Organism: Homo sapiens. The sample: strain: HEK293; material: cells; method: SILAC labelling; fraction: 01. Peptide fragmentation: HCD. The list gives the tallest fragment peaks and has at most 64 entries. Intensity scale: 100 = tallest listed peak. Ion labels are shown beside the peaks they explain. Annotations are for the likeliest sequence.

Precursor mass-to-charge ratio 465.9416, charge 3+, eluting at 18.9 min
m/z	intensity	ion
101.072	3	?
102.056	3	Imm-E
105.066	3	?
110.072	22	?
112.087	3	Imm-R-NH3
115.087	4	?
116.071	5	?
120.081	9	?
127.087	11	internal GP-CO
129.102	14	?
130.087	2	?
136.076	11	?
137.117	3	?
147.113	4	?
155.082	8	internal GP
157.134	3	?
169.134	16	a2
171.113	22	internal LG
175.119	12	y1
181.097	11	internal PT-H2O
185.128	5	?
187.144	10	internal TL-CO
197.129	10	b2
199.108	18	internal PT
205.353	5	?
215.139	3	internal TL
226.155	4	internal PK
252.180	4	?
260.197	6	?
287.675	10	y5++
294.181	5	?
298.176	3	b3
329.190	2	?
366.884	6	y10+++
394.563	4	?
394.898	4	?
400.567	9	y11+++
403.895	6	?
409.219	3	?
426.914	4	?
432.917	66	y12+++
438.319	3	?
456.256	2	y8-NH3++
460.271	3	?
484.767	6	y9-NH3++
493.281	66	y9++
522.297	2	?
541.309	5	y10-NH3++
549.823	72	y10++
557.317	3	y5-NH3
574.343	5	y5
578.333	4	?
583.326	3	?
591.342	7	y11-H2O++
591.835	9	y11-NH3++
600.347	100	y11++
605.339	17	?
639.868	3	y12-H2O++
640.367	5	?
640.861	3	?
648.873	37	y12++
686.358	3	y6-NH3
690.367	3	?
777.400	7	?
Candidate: VPTLGPKEGSRVR
Confidence in the match: very strong, 99%
Chemical formula: C60H106N20O18
Calculated monoisotopic mass: 1394.7994 Da
Precursor mass error: +2.6 ppm
Explained intensity: 75%
From protein: Protein-glutamine gamma-glutamyltransferase E (TGM3, Q08188)
Order not fixed by the main ion series: G5-E8, G9-V12